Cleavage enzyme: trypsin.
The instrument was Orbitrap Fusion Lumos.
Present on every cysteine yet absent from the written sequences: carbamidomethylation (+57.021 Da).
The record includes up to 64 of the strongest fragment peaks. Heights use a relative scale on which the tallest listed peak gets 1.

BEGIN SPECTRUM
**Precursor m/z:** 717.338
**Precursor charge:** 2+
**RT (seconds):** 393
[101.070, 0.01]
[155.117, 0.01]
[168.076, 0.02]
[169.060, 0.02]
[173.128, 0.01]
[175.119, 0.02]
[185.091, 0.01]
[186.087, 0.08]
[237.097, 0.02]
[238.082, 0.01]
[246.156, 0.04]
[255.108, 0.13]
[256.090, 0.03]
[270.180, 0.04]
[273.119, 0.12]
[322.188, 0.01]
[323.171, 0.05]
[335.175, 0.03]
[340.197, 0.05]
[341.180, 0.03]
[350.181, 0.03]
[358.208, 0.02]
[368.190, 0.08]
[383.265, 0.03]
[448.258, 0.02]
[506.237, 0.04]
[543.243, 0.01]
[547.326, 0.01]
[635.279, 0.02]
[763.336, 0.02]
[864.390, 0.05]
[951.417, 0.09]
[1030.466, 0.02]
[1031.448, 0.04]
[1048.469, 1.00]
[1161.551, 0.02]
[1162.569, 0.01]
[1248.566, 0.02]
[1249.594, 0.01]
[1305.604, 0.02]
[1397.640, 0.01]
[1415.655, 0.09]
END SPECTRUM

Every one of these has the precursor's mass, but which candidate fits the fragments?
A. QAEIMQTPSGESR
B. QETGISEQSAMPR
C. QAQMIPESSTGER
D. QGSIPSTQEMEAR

(D)
Looking at matched b and y ions, we get 2 for A, 3 for B, 2 for C and 12 for D.

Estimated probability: 99%
Assigned peaks: {"101.070": "a1", "168.076": "b2-H2O", "169.060": "b2-NH3", "175.119": "y1", "185.091": "internal PS", "186.087": "b2", "246.156": "y2", "255.108": "b3-H2O", "256.090": "b3-NH3", "273.119": "b3", "368.190": "b4-H2O", "506.237": "y4", "543.243": "internal PSTQE", "635.279": "y5", "763.336": "y6", "864.390": "y7", "951.417": "y8", "1030.466": "y9-H2O", "1031.448": "y9-NH3", "1048.469": "y9", "1161.551": "y10", "1305.604": "y12"}